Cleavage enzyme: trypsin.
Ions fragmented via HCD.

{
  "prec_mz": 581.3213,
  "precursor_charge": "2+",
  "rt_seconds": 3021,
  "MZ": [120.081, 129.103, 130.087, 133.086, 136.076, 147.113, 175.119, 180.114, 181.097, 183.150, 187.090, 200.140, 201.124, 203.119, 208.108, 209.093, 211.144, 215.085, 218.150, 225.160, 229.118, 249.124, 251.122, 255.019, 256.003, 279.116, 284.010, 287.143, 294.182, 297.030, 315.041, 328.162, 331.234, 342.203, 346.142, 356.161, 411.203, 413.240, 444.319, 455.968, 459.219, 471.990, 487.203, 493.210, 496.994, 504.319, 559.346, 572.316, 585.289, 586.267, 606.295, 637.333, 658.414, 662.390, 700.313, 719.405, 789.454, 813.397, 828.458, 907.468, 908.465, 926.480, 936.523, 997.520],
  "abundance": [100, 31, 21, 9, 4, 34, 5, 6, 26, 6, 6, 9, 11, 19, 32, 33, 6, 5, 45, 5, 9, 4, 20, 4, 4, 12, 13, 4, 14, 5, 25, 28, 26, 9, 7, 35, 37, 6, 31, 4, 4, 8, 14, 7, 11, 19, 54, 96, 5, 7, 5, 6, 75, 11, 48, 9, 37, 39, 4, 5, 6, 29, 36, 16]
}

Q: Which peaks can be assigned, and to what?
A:
- y1 +K, 147.113
- y2 +A, 218.150
- y3 +L, 331.234
- y4 +I, 444.319
- y5 +D, 559.346
- y6 +V, 658.414
- y7 +M, 789.454
- y8 +F, 936.523
- y1-H2O, 129.103
- y1-NH3, 130.087
- y2-H2O, 200.140
- y2-NH3, 201.124
- b2-H2O, 208.108
- b2-NH3, 209.093
- b3-NH3, 356.161
- b4-NH3, 487.203
- b5-H2O, 585.289
- b5-NH3, 586.267
- b6-H2O, 700.313
- b7-H2O, 813.397
- b8-H2O, 926.480
- b9-H2O, 997.520
- parent-H2O 2+, 572.316
- int(DI), 229.118
- int(FM-CO), 251.122
- int(FM), 279.116
- int(DIL), 342.203
- int(MVD), 346.142
- int(DILA), 413.240
- int(FMVD), 493.210
- Imm-F, 120.081

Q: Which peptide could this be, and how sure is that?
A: QPFMVDILAK
Posterior probability: 99%
Alternative assignments: n/a